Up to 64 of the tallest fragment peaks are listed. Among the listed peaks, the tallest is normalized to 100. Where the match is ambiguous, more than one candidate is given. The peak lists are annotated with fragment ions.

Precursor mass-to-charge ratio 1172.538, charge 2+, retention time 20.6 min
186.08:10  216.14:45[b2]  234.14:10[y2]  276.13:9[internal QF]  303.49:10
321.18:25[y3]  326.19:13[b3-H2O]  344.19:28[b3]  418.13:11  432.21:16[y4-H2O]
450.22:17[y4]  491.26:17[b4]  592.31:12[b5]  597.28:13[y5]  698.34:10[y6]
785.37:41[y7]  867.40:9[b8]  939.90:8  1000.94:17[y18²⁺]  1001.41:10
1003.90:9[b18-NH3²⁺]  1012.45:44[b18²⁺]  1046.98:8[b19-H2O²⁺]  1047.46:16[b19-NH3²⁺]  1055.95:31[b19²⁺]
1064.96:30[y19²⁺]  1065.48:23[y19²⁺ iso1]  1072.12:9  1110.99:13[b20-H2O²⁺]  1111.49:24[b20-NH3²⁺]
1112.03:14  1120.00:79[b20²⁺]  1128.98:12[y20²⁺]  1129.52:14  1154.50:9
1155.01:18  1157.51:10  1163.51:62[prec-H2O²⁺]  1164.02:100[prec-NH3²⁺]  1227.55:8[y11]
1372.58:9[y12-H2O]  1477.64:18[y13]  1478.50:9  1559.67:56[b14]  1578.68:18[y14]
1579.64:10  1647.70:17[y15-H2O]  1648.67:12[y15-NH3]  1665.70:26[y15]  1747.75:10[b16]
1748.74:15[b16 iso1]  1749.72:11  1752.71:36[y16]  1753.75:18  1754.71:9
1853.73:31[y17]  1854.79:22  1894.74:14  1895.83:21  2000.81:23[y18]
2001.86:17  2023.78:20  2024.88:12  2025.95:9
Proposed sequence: SKQFTSSTSYNRGDSTFESKS - 0.99
Modifications: none; Molecular formula: C98H150N28O39; Monoisotopic mass: 2343.0615 Da; Bonds covered: 16 of 20; Protein match: Fibrinogen alpha chain (FGA, P02671); Precursor neutral mass: 2343.061 Da

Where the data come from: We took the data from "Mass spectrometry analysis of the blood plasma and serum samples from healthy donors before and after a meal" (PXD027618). Species sampled: Homo sapiens. Sample conditions: material: blood serum; clinical group: healthy; extract: endogenous peptides (below 10 kDa ultrafiltrate, C18 desalted). Protease: none. Source instrument: Q Exactive HF.